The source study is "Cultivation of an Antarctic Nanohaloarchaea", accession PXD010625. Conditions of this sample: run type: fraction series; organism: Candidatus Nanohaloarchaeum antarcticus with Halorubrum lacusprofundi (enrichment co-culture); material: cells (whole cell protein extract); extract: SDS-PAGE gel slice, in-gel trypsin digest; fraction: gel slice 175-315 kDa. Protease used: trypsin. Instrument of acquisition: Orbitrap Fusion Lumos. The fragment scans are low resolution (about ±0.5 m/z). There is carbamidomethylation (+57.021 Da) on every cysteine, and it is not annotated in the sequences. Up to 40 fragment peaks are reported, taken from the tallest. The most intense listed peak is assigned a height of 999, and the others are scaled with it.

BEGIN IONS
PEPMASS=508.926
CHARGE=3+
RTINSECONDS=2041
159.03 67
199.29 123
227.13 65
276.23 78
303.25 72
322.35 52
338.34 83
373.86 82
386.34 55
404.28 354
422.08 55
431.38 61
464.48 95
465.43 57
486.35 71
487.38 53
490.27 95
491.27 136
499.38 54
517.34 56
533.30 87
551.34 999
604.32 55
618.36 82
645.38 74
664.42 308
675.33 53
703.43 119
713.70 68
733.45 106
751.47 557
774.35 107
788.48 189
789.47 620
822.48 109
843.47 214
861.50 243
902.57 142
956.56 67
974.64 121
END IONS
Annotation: 303.25 [y2], 404.28 [y3], 551.34 [y4], 276.23 [y4 2+], 664.42 [y5], 751.47 [y6], 822.48 [y7], 713.70 [y11 2+], 517.34 [b4], 703.43 [b5], 774.35 [b6], 861.50 [b7], 431.38 [b7 2+], 974.64 [b8], 386.34 [y3-H2O], 533.30 [y4-H2O], 733.45 [y6-H2O], 499.38 [b4-H2O], 843.47 [b7-H2O], 956.56 [b8-H2O], 159.03 [imm W]
Possible sequences:
- VKECWASLFTQR 99%
Modifications: only the fixed ones; Chemical formula: C68H105N19O19S; Intensity explained: 64%; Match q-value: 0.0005; Precursor neutral mass: 1523.756 Da